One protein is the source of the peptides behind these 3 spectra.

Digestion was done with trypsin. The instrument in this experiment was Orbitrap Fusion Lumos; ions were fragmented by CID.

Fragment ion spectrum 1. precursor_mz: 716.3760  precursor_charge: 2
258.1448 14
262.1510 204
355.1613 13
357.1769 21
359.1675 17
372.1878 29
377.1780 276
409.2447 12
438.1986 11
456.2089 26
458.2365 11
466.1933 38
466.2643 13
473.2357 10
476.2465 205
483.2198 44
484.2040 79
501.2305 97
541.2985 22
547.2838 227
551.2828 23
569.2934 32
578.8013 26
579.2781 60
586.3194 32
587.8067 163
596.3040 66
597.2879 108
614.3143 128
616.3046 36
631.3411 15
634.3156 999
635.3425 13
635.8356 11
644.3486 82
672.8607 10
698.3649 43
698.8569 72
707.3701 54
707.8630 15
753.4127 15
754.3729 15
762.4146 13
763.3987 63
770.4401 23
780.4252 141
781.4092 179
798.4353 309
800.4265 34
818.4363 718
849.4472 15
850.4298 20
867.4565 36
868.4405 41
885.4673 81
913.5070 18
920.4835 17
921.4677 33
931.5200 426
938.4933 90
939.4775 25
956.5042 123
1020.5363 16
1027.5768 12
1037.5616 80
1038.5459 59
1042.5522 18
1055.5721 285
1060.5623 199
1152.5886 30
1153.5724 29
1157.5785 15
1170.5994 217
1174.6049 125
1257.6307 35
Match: SGLNELK[Propionyl]SAVDSR (confidence 0.90)
Peak labels: 258.1448 [b3] | 262.1510 [y2] | 355.1613 [b4-NH3] | 357.1769 [int LNE] | 359.1675 [y3-H2O] | 372.1878 [b4] | 377.1780 [y3] | 458.2365 [y4-H2O] | 466.2643 [y8++] | 473.2357 [a5] | 476.2465 [y4] | 483.2198 [b5-H2O] | 484.2040 [b5-NH3] | 501.2305 [b5] | 541.2985 [int NELK[Propionyl]] | 547.2838 [y5] | 578.8013 [y10-H2O++] | 586.3194 [a6] | 587.8067 [y10++] | 596.3040 [b6-H2O] | 597.2879 [b6-NH3] | 614.3143 [b6] | 616.3046 [y6-H2O] | 634.3156 [y6] | 635.3425 [y11-H2O++] | 635.8356 [y11-NH3++] | 644.3486 [y11++] | 672.8607 [y12++] | 707.3701 [parent-H2O++] | 707.8630 [parent-NH3++] | 770.4401 [a7] | 780.4252 [b7-H2O] | 781.4092 [b7-NH3] | 798.4353 [b7] | 800.4265 [y7-H2O] | 818.4363 [y7] | 867.4565 [b8-H2O] | 868.4405 [b8-NH3] | 885.4673 [b8] | 913.5070 [y8-H2O] | 931.5200 [y8] | 938.4933 [b9-H2O] | 939.4775 [b9-NH3] | 956.5042 [b9] | 1027.5768 [a10] | 1037.5616 [b10-H2O] | 1038.5459 [b10-NH3] | 1042.5522 [y9-H2O] | 1055.5721 [b10] | 1060.5623 [y9] | 1152.5886 [b11-H2O] | 1153.5724 [b11-NH3] | 1157.5785 [y10-NH3] | 1170.5994 [b11] | 1174.6049 [y10] | 1257.6307 [b12]

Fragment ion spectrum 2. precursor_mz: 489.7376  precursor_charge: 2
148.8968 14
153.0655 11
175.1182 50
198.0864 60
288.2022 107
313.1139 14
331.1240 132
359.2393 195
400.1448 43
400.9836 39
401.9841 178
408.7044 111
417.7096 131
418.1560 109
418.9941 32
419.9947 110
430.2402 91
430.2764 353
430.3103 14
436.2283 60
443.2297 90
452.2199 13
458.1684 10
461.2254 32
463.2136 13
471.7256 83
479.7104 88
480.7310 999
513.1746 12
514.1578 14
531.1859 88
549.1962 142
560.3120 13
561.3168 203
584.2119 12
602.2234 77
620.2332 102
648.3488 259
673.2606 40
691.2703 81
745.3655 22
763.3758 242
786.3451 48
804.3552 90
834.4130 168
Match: GSADSMAALR (confidence 0.99)
Peak labels: 175.1182 [y1] | 198.0864 [b3-H2O] | 288.2022 [y2] | 313.1139 [b4-H2O] | 331.1240 [b4] | 359.2393 [y3] | 400.1448 [b5-H2O] | 408.7044 [y8-H2O++] | 417.7096 [y8++] | 418.1560 [b5] | 430.2764 [y4] | 452.2199 [y9-H2O++] | 461.2254 [y9++] | 480.7310 [parent-H2O++] | 531.1859 [b6-H2O] | 549.1962 [b6] | 561.3168 [y5] | 602.2234 [b7-H2O] | 620.2332 [b7] | 648.3488 [y6] | 673.2606 [b8-H2O] | 691.2703 [b8] | 745.3655 [y7-H2O] | 763.3758 [y7] | 786.3451 [b9-H2O] | 804.3552 [b9] | 834.4130 [y8]

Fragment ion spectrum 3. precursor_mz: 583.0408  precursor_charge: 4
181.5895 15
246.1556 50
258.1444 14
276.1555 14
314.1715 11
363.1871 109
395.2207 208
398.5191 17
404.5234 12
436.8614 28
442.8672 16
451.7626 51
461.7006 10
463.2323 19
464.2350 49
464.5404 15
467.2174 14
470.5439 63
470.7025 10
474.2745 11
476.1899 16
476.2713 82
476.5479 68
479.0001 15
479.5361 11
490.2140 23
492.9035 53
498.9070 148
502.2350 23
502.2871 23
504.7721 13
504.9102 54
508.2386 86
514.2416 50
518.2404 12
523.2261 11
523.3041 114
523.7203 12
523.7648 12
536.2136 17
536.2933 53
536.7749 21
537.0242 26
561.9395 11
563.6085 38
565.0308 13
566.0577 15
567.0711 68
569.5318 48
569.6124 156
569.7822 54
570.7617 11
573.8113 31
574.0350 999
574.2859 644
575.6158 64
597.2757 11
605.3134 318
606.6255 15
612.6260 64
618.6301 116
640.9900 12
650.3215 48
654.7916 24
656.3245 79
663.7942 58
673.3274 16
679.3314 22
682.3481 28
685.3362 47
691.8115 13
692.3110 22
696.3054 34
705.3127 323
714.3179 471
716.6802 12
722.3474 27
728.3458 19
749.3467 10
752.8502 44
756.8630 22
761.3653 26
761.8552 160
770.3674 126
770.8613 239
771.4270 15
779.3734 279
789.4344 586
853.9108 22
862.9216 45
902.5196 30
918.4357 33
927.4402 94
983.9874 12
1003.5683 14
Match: EHAEHAAGHLSADTIK[Propionyl]EISEK (confidence 0.90)
Peak labels: 258.1444 [y2-H2O] | 276.1555 [y2] | 314.1715 [int K[Propionyl]E] | 363.1871 [y3] | 395.2207 [y6++] | 404.5234 [b12+++] | 442.8672 [b13+++] | 451.7626 [y7++] | 461.7006 [b9-H2O++] | 470.7025 [b9++] | 476.2713 [y4] | 476.5479 [b14+++] | 502.2871 [y8++] | 514.2416 [b15+++] | 518.2404 [b10-H2O++] | 570.7617 [b11++] | 575.6158 [b16+++] | 597.2757 [b12-H2O++] | 605.3134 [y5] | 618.6301 [b17+++] | 654.7916 [b13-H2O++] | 656.3245 [b18+++] | 663.7942 [b13++] | 685.3362 [b19+++] | 705.3127 [b14-H2O++] | 714.3179 [b14++] | 728.3458 [b20+++] | 761.8552 [b15-H2O++] | 770.8613 [b15++] | 771.4270 [y6-H2O] | 789.4344 [y6] | 853.9108 [b16-H2O++] | 862.9216 [b16++] | 902.5196 [y7] | 918.4357 [b17-H2O++] | 927.4402 [b17++] | 983.9874 [b18++] | 1003.5683 [y8]

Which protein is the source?
Uncharacterized protein (NVIE_014250, A0A060HK41, Nitrososphaera viennensis).

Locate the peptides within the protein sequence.
EHAEHAAGHLSADTIKEISEK (69-89), GSADSMAALR (224-233), SGLNELKSAVDSR (234-246).

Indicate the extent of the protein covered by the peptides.
The peptides cover 44 of the 301 residues, i.e. 15%.